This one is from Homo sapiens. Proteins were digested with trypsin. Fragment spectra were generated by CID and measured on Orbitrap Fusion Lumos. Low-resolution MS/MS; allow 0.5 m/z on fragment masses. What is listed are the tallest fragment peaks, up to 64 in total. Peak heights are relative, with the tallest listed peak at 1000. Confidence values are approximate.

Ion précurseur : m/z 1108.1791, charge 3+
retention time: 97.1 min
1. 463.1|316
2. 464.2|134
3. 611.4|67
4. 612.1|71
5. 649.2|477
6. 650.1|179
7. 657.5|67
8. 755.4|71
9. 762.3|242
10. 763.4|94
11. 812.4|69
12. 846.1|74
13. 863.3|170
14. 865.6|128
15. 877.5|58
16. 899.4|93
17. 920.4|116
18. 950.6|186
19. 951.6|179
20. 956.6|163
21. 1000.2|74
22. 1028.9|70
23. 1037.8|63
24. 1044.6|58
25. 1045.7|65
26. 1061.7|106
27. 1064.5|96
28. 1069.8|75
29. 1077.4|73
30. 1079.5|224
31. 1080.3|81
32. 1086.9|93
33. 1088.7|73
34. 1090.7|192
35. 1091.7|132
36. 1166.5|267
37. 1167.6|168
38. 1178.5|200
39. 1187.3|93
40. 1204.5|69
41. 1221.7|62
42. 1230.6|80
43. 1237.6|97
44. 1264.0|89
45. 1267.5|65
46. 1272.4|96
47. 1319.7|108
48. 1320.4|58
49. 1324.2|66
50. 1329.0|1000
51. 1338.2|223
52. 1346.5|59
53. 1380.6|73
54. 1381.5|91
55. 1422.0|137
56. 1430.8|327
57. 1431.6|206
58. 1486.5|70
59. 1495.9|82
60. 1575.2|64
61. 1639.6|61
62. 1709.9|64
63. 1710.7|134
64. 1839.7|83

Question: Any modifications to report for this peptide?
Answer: Yes, it has a TMT 6/10/11-plex tag on the N-terminus, carbamidomethylation on C17 and carbamidomethylation on C27.

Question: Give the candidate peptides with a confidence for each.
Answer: {"[TMT6plex]-AYFGSGSGPITLDDVEC[Carbamidomethyl]SGTESTLWQC[Carbamidomethyl]R": "99%"}

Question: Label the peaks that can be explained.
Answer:
y3	463.1
b3	611.4
y4	649.2
y4 isotope	650.1
b5	755.4
y5	762.3
y5 isotope	763.4
b6	812.4
y6	863.3
b7	899.4
b16(2+)	920.4
y7	950.6
b17(2+)	1000.2
y17(2+)	1028.9
y8	1079.5
y8 isotope	1080.3
b10	1166.5
b10 isotope	1167.6
b21-H2O(2+) or b21-NH3(2+)	1178.5
b21(2+)	1187.3
b22-H2O(2+)	1221.7
b22(2+)	1230.6
y10	1237.6
b11	1267.5
b24-H2O(2+)	1329.0
b12	1380.6
b25(2+)	1430.8
b13	1495.9
b15	1709.9

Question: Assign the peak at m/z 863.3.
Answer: The peak at m/z 863.3 comes from y6, that is, the last 6 residues (TLWQCR), charge 1+.

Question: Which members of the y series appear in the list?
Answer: y3, y4, y5, y6, y7, y8, y10 and y17.

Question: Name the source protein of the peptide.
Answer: Scavenger receptor cysteine-rich domain-containing protein DMBT1 (DMBT1, Q9UGM3), residues 1939 to 1966.